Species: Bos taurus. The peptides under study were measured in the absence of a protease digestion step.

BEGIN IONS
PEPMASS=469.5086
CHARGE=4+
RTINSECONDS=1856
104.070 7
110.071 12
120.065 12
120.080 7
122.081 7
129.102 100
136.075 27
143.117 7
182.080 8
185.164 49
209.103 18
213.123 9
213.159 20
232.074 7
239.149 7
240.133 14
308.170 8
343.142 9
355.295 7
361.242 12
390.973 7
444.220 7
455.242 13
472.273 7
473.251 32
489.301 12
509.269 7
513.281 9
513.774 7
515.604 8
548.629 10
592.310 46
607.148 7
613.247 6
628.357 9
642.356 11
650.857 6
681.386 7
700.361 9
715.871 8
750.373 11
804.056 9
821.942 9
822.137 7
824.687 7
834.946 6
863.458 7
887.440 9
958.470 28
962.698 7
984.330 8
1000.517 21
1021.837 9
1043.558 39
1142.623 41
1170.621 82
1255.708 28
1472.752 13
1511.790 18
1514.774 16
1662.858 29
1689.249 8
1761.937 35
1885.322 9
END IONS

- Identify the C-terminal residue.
  Threonine, symbol T.

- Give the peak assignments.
  110.07 -> Imm-H | 120.07 -> y1 | 136.08 -> Imm-Y | 185.16 -> a2 | 213.16 -> b2 | 308.17 -> int VAH | 361.24 -> y3 | 472.27 -> y4-NH3 | 473.25 -> int LCQK | 489.30 -> y4 | 592.31 -> y5 | 642.36 -> b12^2 | 821.94 -> b15^2 | 1142.62 -> a11 | 1170.62 -> b11 | 1514.77 -> b14 | 1662.86 -> y15 | 1761.94 -> y16

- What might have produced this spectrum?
  LVAHYKKASDGLCQKLT (confidence 0.99)

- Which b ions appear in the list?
  b2, b11, b12, b14 and b15.